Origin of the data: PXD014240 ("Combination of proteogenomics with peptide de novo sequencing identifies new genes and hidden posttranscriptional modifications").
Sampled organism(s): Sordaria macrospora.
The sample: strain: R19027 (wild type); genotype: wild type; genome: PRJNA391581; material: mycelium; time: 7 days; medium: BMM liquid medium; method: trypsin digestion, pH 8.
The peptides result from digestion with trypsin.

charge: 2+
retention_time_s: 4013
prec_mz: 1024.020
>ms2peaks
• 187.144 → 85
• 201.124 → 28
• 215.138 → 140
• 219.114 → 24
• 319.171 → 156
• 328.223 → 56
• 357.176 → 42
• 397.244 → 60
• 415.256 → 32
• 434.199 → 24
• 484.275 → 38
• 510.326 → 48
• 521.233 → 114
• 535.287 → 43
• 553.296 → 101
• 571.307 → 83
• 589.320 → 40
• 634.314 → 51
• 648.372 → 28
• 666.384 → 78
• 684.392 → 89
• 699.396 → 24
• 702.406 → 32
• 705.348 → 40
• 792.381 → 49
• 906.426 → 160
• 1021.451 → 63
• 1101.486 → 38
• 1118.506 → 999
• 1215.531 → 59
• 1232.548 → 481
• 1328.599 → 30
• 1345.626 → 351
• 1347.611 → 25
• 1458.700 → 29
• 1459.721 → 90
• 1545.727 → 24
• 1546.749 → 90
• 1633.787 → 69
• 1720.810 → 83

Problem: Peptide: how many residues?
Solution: 20 residues long.

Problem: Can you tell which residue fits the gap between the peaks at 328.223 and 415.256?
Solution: Spacing 87.033 -> serine (S), residue mass 87.032.

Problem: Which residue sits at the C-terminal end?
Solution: That is arginine (R).

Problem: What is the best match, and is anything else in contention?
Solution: TLLSSSILNPDNSALSDSGR, probability 99%

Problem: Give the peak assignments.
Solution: a2 at 187.144, internal-LS at 201.124, b2 at 215.138, y3 at 319.171, b3 at 328.223, b4-H2O at 397.244, b4 at 415.256, y4 at 434.199, b5-H2O at 484.275, y5 at 521.233, b6-H2O at 571.307, b6 at 589.320, y6 at 634.314, b7-H2O at 684.392, b7 at 702.406, y7 at 705.348, y8 at 792.381, y9 at 906.426, y10 at 1021.451, y11-NH3 at 1101.486, y11 at 1118.506, y12-NH3 at 1215.531, y12 at 1232.548, y13-NH3 at 1328.599, y13 at 1345.626, y14 at 1458.700, y15 at 1545.727

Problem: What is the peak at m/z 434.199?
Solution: What appears at m/z 434.199 is y4, namely the last 4 residues (DSGR), charge 1+.